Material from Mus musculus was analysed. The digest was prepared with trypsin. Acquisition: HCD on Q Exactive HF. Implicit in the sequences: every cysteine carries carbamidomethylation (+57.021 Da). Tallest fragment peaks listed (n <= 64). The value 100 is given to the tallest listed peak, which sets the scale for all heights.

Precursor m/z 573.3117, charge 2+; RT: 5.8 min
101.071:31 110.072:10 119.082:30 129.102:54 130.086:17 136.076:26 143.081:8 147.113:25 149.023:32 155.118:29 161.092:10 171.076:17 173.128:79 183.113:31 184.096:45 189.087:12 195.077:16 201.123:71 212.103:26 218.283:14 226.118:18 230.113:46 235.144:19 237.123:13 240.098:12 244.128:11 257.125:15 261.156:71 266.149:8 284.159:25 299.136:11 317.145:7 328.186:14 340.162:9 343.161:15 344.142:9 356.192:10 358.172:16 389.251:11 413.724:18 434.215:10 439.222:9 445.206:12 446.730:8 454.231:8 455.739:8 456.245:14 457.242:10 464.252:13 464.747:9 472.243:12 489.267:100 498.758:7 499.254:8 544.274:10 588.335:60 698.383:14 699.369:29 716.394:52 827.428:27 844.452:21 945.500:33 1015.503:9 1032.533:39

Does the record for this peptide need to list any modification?
Yes, the peptide has succinylation on K7.

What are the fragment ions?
{"y1": 147.113, "y2": 261.156, "y3": 489.267, "y4": 588.335, "y5": 716.394, "y6": 844.452, "y7": 945.500, "y8": 1032.533, "b2": 201.123, "y1-H2O": 129.102, "y1-NH3": 130.086, "y2-NH3": 244.128, "y3-NH3": 472.243, "y5-NH3": 699.369, "y6-NH3": 827.428, "y7-H2O^2": 464.252, "y8-NH3": 1015.503, "b2-H2O": 183.113, "b3-H2O": 284.159, "a2": 173.128, "int. ST-CO": 161.092, "int. ST-H2O": 171.076, "int. ST": 189.087, "int. TQ-H2O": 212.103, "int. TQ": 230.113, "int. QQ": 257.125, "int. STQ-H2O": 299.136, "int. STQ": 317.145, "int. VK(succ)": 328.186, "int. TQQ-H2O": 340.162, "int. K(succ)N": 343.161, "int. QQV": 356.192, "int. TQQ": 358.172, "int. STQQ": 445.206, "int. QVK(succ)": 456.245, "int. TQQV": 457.242, "immonium Q": 101.071}

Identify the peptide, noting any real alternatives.
ISTQQVK(succ)NK
Conf.: confident, 99%

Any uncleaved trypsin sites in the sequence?
Missed sites: 0.

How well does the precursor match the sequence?
The error is 0.0 ppm relative to the theoretical m/z of 573.3117.